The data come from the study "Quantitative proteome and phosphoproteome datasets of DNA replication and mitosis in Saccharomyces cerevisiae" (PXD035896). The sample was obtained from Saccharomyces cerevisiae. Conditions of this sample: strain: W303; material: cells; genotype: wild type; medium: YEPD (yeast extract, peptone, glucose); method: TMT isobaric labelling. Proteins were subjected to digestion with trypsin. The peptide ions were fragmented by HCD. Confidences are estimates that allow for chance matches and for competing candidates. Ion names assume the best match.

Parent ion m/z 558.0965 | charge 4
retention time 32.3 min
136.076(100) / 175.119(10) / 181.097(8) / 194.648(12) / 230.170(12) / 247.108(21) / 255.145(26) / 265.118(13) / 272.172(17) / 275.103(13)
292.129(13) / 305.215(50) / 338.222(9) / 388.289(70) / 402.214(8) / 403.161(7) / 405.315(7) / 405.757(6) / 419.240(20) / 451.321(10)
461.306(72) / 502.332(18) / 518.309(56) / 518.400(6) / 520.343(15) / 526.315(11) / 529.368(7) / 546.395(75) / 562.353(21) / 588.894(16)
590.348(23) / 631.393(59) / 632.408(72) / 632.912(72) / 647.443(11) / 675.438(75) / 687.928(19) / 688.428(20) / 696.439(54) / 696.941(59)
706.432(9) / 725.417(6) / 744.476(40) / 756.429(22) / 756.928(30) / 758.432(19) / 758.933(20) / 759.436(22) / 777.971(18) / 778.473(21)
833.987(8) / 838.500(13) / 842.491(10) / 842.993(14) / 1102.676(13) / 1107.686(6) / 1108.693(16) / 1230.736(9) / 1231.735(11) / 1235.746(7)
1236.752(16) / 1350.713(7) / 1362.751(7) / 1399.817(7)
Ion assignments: 175.119: y1, 272.172: y2, 419.240: y3, 518.309: y4, 631.393: y5, 744.476: y6, 588.894: y7++, 632.408: y8++, 696.439: y9++, 777.971: y10++, 842.491: y11++, 546.395: b2, 675.438: b3, 338.222: b3++, 838.500: b4, 255.145: y2-NH3, 402.214: y3-NH3, 687.928: y9-NH3++, 529.368: b2-NH3, 518.400: a2, 647.443: a3, 292.129: int. YQ, 502.332: int. SK(+304.21)-H2O, 520.343: int. SK(+304.21), 562.353: int. K(+304.21)E, 725.417: int. K(+304.21)EY, 136.076: immonium Y, 305.215: cleaved tag, 632.912: y8++ isotope, 688.428: y9-NH3++ isotope, 696.941: y9++ isotope, 778.473: y10++ isotope, 842.993: y11++ isotope
Call: LK(+304.21)EYQSK(+304.21)IIVFPR (99%)
Chemical formula: C93[13C]14H175N21[15N]4O25; Calculated monoisotopic mass: 2228.3542 Da; Precursor mass error: +1.2 ppm; Explained intensity: 67%; Bond coverage: 11 of 12; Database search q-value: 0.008